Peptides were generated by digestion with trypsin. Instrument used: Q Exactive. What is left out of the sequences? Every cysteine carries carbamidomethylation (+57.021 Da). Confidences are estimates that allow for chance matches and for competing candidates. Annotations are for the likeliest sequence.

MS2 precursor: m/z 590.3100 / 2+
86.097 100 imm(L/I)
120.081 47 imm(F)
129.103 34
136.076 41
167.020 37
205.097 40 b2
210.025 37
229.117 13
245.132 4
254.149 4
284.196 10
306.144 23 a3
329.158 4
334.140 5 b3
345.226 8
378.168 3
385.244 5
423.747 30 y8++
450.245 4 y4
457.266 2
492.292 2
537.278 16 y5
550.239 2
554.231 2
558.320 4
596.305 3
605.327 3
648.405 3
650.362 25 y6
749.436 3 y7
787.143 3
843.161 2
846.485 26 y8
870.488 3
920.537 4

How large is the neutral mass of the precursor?
1178.605 Da, from (m/z − 1.00728) × 2.

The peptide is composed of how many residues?
A total of 11 residues.

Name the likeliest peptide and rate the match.
FGEPVISGFAR (very strong)

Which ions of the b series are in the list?
b2 and b3.

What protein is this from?
Probable phosphoribosylformylglycinamidine synthase (pfas-1, Q19311), residues 388 to 398.